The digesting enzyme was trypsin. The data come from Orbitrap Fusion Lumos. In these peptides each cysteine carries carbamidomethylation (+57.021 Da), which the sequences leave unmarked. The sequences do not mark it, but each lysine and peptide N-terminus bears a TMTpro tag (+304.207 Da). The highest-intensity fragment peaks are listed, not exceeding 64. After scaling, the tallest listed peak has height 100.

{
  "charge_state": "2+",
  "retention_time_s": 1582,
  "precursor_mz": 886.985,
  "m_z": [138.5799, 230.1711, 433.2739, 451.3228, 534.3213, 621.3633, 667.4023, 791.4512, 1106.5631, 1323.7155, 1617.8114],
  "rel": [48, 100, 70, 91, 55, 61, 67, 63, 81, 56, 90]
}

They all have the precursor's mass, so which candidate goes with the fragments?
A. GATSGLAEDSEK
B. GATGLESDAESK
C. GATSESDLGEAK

Best fit: A
Matching the b and y ions to the spectrum gives 7 for A, 5 for B and 4 for C.

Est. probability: 0.99
What each peak is: b2 = 433.27; y1 = 451.32; b3 = 534.32; b4 = 621.36; y3 = 667.40; b6 = 791.45; b9 = 1106.56